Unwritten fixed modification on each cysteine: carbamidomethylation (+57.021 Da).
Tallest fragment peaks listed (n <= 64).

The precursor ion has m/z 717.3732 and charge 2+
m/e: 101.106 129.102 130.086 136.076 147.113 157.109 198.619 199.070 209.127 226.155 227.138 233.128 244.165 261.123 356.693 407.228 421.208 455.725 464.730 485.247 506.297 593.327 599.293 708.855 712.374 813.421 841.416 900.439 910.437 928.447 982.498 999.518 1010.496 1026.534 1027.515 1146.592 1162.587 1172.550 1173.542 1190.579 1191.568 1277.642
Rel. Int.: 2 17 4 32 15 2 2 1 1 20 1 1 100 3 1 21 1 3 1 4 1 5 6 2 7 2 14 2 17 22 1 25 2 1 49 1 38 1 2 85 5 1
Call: RQAENLESVYPK, 99%
PTMs: none; Calculated mass: 1432.7310 Da; Backbone bonds with an ion: 9 of 11; Protein's organism: Sordaria macrospora
Labelled peaks:
147.113 → y1
244.165 → y2
407.228 → y3
506.297 → y4
593.327 → y5
1277.642 → y11
485.247 → b4
599.293 → b5
712.374 → b6
356.693 → b6(2+)
841.416 → b7
421.208 → b7(2+)
928.447 → b8
464.730 → b8(2+)
1027.515 → b9
1190.579 → b10
129.102 → y1-H2O
130.086 → y1-NH3
226.155 → y2-H2O
227.138 → y2-NH3
910.437 → b8-H2O
455.725 → b8-H2O(2+)
1010.496 → b9-NH3
1173.542 → b10-NH3
813.421 → a7
999.518 → a9
1162.587 → a10
708.855 → p-NH3(2+)
233.128 → int(YP-CO)
261.123 → int(YP)
101.106 → imm. K
136.076 → imm. Y

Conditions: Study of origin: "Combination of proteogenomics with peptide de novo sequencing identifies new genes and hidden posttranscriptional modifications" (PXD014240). organism=Sordaria macrospora. Recorded for this sample: strain: R19027 (wild type); genotype: wild type; genome: PRJNA391581; material: mycelium; time: 7 days; medium: BMM liquid medium; method: trypsin digestion, pH 8. For digestion, trypsin was used.